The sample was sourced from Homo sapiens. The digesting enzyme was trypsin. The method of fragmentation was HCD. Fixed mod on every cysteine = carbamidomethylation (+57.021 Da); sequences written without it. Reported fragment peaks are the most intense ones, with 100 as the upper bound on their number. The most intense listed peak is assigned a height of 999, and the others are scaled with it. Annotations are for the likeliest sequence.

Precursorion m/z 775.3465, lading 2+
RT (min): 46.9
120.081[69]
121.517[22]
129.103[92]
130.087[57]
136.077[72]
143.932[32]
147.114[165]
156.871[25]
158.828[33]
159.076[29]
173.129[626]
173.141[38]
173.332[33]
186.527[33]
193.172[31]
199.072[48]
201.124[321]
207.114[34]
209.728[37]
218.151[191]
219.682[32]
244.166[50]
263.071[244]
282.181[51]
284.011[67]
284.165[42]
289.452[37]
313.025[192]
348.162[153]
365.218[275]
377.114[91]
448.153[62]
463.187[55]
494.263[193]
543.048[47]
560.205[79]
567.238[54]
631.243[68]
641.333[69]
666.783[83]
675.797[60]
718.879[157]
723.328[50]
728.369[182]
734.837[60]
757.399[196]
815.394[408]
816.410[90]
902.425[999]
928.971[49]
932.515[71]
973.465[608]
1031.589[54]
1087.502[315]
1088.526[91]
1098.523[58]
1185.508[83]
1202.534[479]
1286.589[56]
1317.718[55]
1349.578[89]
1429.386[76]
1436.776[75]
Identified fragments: 147.114 y1, 218.151 y2, 365.218 y3, 494.263 y4, 641.333 y5, 728.369 y6, 815.394 y7, 902.425 y8, 973.465 y9, 1087.502 y10, 1202.534 y11, 1349.578 y12, 201.124 b2, 348.162 b3, 463.187 b4, 129.103 y1-18, 130.087 y1-17, 1185.508 y11-17, 666.783 y12-17^2, 723.328 y13-17^2, 560.205 b5-17, 631.243 b6-17, 173.129 a2, 159.076 internal AS, 263.071 internal M(ox)D, 377.114 internal M(ox)DN, 448.153 internal M(ox)DNA, 120.081 imm F
Best match: SLM(ox)DNASSSFEFAK - confident
PTMs: oxidation on M3
Formula: C66H100N16O25S
Calculated mass: 1548.6766 Da
Precursor mass error: +1.2 ppm
Explained intensity: 74%
Cleavages seen: 12 of 13
Protein match: Intraflagellar transport protein 56 (IFT56, A0AVF1)
Protein positions: 244-257
Protein's organism: Homo sapiens
Neutral mass: 1548.678 Da
Order taken from the database: S1-L2